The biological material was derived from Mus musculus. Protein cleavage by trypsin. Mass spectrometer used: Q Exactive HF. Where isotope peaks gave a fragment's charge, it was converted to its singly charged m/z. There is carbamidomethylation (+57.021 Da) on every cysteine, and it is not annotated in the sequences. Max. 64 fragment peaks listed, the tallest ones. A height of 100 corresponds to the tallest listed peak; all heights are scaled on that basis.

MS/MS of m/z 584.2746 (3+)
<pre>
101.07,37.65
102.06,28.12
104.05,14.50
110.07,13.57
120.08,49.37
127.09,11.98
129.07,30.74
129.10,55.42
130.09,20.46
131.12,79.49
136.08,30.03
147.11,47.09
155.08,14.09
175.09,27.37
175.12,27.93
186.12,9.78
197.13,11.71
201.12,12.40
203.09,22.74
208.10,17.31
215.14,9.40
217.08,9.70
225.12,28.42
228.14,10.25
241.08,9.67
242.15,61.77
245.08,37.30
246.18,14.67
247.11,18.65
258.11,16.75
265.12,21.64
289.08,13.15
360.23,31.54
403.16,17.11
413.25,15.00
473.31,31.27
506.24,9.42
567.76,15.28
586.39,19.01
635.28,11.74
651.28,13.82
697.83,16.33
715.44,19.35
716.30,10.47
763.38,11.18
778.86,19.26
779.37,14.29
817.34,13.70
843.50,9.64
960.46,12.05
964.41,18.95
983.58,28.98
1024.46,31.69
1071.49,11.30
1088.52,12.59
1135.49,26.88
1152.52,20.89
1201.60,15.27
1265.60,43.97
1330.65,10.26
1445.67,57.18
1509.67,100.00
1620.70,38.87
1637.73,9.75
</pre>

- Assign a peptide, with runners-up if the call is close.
  1. LQDEIQNM[Oxidation]KEEMAR (prob. 90%)
2. LQDEIQNMKEEM[Oxidation]AR (prob. 5%)

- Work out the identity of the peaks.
  175.12: y1
506.24: y4
635.28: y5
763.38: y6
1024.46: y8
1152.52: y9
1265.60: y10
697.83: y11^2
1509.67: y12
1637.73: y13
242.15: b2
960.46: y8-CH4SO
1088.52: y9-CH4SO
1135.49: y9-NH3
567.76: y9-H2O^2
1201.60: y10-CH4SO
1330.65: y11-CH4SO
1445.67: y12-CH4SO
1620.70: y13-NH3
225.12: b2-NH3
101.07: Imm-Q
102.06: Imm-E
104.05: Imm-M

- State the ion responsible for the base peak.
  You are looking at y12 at m/z 1509.67, which corresponds to the last 12 residues (DEIQNMKEEMAR), charge 1+.

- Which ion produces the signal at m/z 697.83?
  m/z 697.83 is due to y11^2, that is, the last 11 residues (EIQNMKEEMAR), charge 2+.

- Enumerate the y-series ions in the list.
  y1, y4, y5, y6, y8, y9, y10, y11, y12 and y13.